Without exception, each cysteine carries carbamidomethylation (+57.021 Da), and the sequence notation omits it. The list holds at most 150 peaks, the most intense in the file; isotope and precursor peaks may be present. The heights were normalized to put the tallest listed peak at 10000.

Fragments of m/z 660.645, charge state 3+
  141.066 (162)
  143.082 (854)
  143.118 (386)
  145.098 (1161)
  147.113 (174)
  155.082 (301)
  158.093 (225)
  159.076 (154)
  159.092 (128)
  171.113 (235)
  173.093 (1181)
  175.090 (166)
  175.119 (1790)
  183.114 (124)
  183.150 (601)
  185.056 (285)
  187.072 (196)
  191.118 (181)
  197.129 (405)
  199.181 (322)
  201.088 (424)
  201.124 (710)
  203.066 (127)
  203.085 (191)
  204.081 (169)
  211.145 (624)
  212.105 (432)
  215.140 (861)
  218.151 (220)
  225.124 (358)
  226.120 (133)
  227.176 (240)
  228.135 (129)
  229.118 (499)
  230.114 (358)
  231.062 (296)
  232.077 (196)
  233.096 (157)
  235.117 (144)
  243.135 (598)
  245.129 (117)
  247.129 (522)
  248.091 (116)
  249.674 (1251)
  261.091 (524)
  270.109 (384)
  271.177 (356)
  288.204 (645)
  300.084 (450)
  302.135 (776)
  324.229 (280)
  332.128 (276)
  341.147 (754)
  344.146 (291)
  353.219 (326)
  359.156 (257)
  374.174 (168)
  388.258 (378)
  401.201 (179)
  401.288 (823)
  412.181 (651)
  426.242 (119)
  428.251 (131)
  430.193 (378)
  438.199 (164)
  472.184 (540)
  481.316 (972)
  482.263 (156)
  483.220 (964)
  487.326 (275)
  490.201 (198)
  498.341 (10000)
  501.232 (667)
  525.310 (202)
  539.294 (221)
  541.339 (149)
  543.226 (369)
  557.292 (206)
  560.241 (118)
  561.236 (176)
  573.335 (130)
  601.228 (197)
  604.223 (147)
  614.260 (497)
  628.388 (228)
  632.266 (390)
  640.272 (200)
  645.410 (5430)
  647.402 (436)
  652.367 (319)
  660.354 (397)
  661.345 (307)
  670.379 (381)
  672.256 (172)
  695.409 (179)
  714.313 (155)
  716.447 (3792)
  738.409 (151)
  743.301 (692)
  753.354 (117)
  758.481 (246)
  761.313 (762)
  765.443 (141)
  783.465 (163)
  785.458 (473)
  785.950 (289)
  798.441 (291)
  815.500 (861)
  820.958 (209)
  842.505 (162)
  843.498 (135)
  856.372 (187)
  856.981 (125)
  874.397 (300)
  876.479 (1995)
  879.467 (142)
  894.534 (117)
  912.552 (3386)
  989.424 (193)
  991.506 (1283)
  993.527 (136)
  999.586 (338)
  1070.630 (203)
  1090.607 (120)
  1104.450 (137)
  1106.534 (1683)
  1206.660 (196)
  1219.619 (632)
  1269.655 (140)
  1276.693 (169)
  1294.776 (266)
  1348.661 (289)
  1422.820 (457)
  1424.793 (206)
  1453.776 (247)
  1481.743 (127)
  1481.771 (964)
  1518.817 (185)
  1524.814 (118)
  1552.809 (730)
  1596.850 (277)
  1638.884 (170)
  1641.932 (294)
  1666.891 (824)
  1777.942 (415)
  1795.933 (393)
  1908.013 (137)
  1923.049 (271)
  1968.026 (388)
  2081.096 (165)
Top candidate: AAEGTAMELDDCAFPLLR (high, 99%)
PTMs: only the fixed ones | Formula: C84H134N22O29S2 | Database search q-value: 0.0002 | Species: Streptomyces rimosus | Observed mass: 1978.913 Da | Order taken from the database: E3-T5
Assignments:
int. GT-18	141.07
b2	143.08
int. TA-28	145.10
int. TA-18	155.08
y1-17	158.09
int. GT	159.08
int. TA	173.09
int. AM-28	175.09
y1	175.12
int. PL-28	183.15
int. EG	187.07
int. LL-28	199.18
int. AE	201.09
int. LD-28	201.12
int. DD-28	203.07
int. AM	203.09
int. CA-28	204.08
int. PL	211.15
int. GTA-18	212.11
int. EL-28	215.14
int. EL-18	225.12
int. LL	227.18
int. LD	229.12
int. GTA	230.11
int. DD	231.06
int. CA	232.08
int. ME-28	233.10
int. EL	243.14
int. FP	245.13
y4(2+)	249.67
int. ME	261.09
y2-17	271.18
y2	288.20
int. PLL	324.23
int. AME	332.13
int. LDD	344.15
int. AEGT	359.16
int. MEL	374.17
y3	401.29
b5-18	412.18
b5	430.19
y4-17	481.32
b6-18	483.22
y4	498.34
b6	501.23
b7-18	614.26
y5-17	628.39
b7	632.27
y5	645.41
y6	716.45
b8-18	743.30
b8	761.31
b9	874.40
y7	876.48
b10	989.42
y8	991.51
b11	1104.45
y9	1106.53
y10	1219.62
y11	1348.66

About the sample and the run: Organism(s): Streptomyces rimosus subsp. rimosus. The sample: material: cells. Proteins were proteolysed with trypsin. Spectrometer: Q Exactive HF. Processing: isotope clusters collapsed and converted to charge 1; other peaks left as measured.